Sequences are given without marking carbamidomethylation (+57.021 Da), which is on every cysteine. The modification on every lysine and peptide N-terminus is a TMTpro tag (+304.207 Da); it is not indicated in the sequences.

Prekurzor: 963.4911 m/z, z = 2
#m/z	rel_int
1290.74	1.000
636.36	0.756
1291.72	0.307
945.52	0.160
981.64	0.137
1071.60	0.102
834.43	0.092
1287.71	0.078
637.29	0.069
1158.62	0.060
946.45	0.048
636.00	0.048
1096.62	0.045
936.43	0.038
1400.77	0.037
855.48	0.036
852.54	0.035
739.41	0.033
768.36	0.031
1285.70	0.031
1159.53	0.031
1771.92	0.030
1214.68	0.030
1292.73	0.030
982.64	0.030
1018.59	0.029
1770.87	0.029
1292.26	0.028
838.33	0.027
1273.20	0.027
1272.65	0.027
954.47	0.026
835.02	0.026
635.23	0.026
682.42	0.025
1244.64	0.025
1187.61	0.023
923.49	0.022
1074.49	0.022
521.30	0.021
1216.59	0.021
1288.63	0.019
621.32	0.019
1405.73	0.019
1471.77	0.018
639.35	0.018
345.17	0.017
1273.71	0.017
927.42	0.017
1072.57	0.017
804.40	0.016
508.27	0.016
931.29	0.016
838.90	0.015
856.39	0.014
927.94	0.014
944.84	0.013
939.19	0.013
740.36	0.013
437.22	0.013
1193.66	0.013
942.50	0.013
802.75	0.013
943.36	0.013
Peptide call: SEDPPDELGPPLAER 0.99
Calculated mass: 1924.9703 Da | Precursor mass error: -1.4 ppm | Bond coverage: 7 of 14 | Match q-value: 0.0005 | From protein: GrpE protein homolog 2, mitochondrial (GRPEL2, Q8TAA5) | Protein positions: 46-60 | Residues whose order the peaks leave open: S1-E2, P10-R15
Fragment assignments:
* 521.30 = b2
* 636.36 = b3
* 637.29 = b3+i
* 682.42 = y6
* 739.41 = y7
* 740.36 = y7+i
* 834.43 = y8-H2O
* 852.54 = y8
* 945.52 = b6
* 946.45 = b6+i
* 954.47 = precursor-H2O(2+)
* 981.64 = y9
* 982.64 = y9+i
* 1074.49 = b7
* 1096.62 = y10
* 1187.61 = b8
* 1216.59 = a9
* 1244.64 = b9
* 1272.65 = y12-H2O
* 1290.74 = y12
* 1291.72 = y12+i

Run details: Origin (species): Homo sapiens. Experimental condition: strain: Ramos; material: cells; extract: streptavidin enrichment of probe-labelled proteins (protein-directed ABPP); method: TMT multiplex, MS3, Orbitrap; multiplexed conditions: DMSO or competitors FWG-1A, FWG-1B, FWG-2A, FWG-2B (50 µM, 3 h) followed by alkyne probes FWG-3A, FWG-3B, FWG-4A, FWG-4B (10 µM, 1 h); fraction: 02. The proteins were cleaved with trypsin. The experiment used CID for fragmentation. Expect fragment mass errors of up to 0.5 m/z.